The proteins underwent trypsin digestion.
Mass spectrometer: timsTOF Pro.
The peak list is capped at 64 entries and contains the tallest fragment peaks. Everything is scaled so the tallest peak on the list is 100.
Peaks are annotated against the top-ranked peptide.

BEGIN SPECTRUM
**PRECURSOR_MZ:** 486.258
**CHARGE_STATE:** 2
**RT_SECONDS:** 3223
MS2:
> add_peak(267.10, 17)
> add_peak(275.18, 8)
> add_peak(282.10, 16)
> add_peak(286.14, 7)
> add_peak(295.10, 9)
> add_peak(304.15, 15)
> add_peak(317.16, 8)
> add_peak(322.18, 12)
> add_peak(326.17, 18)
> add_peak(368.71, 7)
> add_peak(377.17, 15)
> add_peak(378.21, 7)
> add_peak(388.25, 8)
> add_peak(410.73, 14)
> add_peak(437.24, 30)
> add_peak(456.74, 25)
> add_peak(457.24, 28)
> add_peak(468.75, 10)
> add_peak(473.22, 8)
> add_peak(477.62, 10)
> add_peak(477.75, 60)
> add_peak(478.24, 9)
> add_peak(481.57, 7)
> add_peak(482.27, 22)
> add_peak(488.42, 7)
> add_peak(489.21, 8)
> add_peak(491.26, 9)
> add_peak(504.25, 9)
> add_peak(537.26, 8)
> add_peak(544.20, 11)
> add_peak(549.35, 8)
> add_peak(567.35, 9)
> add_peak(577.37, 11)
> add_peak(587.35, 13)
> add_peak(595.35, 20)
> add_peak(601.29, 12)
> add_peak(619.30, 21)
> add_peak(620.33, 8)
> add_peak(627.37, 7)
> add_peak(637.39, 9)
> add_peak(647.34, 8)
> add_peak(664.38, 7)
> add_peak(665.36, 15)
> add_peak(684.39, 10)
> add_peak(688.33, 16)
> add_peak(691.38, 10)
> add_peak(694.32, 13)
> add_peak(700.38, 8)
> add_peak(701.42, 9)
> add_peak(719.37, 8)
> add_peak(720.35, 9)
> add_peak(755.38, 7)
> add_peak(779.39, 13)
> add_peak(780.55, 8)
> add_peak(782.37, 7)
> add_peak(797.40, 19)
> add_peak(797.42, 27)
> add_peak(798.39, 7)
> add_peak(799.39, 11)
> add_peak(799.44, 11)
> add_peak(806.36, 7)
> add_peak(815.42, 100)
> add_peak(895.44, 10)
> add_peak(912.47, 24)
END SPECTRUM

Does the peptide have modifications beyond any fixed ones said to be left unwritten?
No, none.

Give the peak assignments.
377.17 = y3 +SDR, 619.30 = y5 +EL, 815.42 = y7 +PV, 482.27 = b4, 595.35 = b5 +L, 797.42 = b7 +SD, 473.22 = y4-NH3, 601.29 = y5-H2O, 798.39 = y7-NH3, 664.38 = b6-H2O, 665.36 = b6-NH3, 779.39 = b7-H2O, 567.35 = a5, 477.75 = parent-NH3^2, 326.17 = PVE internal

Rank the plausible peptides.
RPVELSDR
Est. probability: 90%

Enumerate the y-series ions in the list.
y3, y5 and y7.

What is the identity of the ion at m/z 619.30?
At m/z 619.30: y5, corresponding to the last 5 residues (ELSDR), charge 1+.